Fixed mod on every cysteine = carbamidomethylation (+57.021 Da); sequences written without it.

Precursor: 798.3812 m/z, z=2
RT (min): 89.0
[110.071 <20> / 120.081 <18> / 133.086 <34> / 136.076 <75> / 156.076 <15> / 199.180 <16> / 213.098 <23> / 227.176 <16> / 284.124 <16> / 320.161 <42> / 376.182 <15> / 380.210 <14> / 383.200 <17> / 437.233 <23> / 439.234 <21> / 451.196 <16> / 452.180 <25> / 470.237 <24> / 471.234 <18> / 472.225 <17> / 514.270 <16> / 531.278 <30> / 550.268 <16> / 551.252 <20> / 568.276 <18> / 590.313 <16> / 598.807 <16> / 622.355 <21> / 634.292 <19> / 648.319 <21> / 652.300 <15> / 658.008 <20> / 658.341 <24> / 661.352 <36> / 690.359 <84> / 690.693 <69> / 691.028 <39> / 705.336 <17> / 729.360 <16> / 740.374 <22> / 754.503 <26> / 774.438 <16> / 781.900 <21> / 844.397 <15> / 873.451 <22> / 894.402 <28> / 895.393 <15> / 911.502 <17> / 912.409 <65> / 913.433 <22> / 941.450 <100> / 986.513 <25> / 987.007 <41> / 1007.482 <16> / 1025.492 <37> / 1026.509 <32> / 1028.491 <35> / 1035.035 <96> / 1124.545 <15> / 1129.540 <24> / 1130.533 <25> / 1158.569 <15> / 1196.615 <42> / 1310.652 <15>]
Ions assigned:
| m/z | ion |
|---|---|
| 156.076 | y1 +H |
| 213.098 | y2 +G |
| 383.200 | y4 +AV |
| 470.237 | y5 +S |
| 844.397 | y9 |
| 941.450 | y10 +P |
| 471.234 | y10 2+ |
| 1028.491 | y11 +S |
| 1129.540 | y12 +T |
| 320.161 | b3 +VGY |
| 568.276 | b5 +FT |
| 550.268 | b5-H2O |
| 472.225 | int PGSMV |
| 110.071 | immonium H |
| 120.081 | immonium F |
| 136.076 | immonium Y |
Best candidate: VGYFTSPGSMVSAVGH [99%]
Modified residues: none
Molecular formula: C71H106N18O22S
Theoretical neutral mass: 1594.7450 Da
Error: +1.8 ppm
Precursor neutral mass: 1594.748 Da
Termini: one end was not made by the enzyme
Stretches of unproven order: V1-Y3, G8-V11, A13-V14

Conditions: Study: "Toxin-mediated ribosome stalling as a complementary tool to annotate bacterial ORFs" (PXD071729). The origin of the sample is Mycobacterium tuberculosis H37Rv. The peptides result from digestion with trypsin. The measurements were made on Orbitrap Eclipse.